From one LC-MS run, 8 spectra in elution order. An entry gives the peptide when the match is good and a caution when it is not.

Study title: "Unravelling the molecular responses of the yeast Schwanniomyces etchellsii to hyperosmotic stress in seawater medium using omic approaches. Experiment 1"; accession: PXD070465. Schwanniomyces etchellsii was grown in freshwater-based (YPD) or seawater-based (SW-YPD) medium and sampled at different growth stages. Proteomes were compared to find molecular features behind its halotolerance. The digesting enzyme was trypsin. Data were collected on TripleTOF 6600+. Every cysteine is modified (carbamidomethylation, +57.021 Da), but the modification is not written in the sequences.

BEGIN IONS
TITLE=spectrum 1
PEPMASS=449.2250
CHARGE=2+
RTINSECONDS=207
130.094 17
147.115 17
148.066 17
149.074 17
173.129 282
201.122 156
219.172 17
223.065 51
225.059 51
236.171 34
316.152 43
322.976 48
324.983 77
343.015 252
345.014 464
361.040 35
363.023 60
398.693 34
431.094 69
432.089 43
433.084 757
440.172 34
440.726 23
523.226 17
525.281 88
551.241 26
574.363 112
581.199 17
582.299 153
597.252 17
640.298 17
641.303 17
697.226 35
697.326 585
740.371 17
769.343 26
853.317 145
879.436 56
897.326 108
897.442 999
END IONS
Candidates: unknown

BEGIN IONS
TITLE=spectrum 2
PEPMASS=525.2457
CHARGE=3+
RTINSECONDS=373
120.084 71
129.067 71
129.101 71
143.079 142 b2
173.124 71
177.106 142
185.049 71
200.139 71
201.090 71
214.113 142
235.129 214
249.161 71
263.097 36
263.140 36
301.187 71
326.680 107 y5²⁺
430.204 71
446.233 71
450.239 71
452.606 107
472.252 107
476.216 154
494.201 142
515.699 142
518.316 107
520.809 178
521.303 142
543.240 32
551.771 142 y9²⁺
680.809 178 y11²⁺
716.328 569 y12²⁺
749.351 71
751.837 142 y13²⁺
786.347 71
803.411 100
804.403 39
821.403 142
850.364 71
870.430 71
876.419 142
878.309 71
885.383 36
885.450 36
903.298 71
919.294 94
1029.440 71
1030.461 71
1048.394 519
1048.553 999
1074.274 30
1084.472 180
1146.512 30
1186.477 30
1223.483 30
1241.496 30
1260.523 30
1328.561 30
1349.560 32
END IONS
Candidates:
#1 AAAEEFTSDPKHDR | 0.80
#2 another sequence or form | 0.20

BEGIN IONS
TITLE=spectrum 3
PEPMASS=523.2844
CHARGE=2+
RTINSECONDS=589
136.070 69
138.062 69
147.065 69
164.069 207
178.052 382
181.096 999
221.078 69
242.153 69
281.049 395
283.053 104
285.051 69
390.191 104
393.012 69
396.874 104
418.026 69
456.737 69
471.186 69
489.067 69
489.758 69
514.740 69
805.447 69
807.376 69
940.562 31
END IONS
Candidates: none found

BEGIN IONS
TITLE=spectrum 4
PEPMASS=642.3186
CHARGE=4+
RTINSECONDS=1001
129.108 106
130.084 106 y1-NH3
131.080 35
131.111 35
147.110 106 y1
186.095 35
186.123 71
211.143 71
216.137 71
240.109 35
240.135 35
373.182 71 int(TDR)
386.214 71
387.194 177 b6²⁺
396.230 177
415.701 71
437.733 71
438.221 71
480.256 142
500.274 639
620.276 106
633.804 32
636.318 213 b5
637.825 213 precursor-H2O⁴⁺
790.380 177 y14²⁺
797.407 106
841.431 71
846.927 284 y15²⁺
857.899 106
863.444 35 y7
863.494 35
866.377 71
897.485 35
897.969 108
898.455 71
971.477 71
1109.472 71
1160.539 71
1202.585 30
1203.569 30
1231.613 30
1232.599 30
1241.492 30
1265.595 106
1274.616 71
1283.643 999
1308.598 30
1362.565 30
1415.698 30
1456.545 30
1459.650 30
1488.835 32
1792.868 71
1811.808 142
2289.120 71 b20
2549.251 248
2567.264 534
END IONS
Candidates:
#1 HREVNHTLANLDSTDRNPFAMK | 0.85
#2 another sequence or form | 0.15
Modified residues: none | Residues the ladder does not order: H1-N5, A9-D15, R16-A20

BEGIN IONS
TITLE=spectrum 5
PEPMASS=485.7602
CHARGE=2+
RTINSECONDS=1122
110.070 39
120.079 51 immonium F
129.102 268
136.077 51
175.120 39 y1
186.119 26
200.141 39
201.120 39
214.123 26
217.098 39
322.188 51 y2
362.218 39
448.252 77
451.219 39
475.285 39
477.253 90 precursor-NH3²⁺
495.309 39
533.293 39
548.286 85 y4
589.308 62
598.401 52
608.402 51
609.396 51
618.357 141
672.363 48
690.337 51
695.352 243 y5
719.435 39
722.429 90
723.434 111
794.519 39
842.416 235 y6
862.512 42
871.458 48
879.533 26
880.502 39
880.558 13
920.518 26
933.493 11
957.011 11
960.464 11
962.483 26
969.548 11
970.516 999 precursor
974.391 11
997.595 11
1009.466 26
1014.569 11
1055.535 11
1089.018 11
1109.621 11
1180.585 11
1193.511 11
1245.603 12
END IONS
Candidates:
#1 KFFPEFR | 0.90
Modified residues: none | Residues the ladder does not order: P4-E5

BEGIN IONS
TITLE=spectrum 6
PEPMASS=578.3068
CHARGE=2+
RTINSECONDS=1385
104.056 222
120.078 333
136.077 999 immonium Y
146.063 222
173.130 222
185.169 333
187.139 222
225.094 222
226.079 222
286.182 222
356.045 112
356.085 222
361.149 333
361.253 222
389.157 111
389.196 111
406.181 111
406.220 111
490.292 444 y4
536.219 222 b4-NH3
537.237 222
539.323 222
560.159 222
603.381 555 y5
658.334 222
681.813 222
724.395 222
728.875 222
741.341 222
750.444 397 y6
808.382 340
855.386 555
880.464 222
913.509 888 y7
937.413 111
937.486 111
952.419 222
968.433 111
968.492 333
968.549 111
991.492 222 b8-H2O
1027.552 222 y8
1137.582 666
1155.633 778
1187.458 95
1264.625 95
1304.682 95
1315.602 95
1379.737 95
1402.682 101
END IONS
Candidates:
#1 QNYFIETLK | 0.95
Modified residues: none | Residues the ladder does not order: E6-K9

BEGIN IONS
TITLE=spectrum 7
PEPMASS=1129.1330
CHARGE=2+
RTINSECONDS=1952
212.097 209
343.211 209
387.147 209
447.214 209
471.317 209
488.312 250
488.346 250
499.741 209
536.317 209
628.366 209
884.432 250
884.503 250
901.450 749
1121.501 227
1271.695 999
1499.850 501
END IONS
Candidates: no confident match

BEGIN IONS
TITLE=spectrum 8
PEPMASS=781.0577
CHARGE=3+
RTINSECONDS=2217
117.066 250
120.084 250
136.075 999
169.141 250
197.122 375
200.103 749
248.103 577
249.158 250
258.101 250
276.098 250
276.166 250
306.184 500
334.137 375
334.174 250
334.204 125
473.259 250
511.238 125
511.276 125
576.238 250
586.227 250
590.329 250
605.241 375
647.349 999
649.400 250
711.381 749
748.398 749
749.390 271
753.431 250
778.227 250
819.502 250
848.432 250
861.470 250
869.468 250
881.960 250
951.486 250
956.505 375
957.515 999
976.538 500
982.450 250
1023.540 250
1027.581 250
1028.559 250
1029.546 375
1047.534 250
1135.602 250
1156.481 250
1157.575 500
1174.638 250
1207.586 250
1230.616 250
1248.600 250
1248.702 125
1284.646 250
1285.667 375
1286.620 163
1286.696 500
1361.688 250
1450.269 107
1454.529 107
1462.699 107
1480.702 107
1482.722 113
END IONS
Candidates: none found